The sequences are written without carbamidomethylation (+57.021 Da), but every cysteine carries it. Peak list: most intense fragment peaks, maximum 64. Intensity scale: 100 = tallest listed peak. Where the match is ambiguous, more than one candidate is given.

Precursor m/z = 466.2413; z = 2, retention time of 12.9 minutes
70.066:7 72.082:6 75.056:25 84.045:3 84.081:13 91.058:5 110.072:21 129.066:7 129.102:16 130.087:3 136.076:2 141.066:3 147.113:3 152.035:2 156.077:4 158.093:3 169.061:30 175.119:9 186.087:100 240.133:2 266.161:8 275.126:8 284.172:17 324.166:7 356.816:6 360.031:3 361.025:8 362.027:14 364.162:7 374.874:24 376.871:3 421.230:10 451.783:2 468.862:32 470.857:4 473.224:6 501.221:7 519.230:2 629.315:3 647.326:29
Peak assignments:
147.113: y1 +K
284.172: y2 +H
421.230: y3 +H
647.326: y5 +PE
324.166: y5^2
186.087: b2 +GQ
129.102: y1-H2O
130.087: y1-NH3
266.161: y2-H2O
629.315: y5-H2O
169.061: b2-NH3
158.093: a2
275.126: internal-HH
364.162: internal-PEH
501.221: internal-PEHH
70.066: imm. P
72.082: imm. V
84.045: imm. E-H2O
84.081: imm. K-NH3
110.072: imm. H
Putative peptide: GQVPEHHK (secure, 99%)
Modifications: none; Elemental formula: C40H62N14O12; Monoisotopic mass: 930.4672 Da; Explained intensity: 65%; Backbone bonds with an ion: 5 of 7; Measured neutral mass: 930.468 Da; Residues the ladder does not order: G1-Q2, P4-E5

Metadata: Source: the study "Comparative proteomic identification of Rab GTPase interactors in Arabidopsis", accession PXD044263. The material is from Arabidopsis thaliana. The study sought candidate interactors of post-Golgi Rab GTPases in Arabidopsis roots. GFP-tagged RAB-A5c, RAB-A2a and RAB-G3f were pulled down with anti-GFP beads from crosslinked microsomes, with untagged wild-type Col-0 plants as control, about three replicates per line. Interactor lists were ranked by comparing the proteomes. The sample: strain: Col-0; material: roots; treatment: naphthyl acetic acid; dose: 5 µM; time: 3 days after treatment (17 days growth); medium: 0.3x Murashige and Skoog, 1% sucrose, liquid; extract: anti-GFP co-immunoprecipitation of crosslinked microsomes. Protein digestion was performed with trypsin. Tandem mass spectra were obtained on Q Exactive.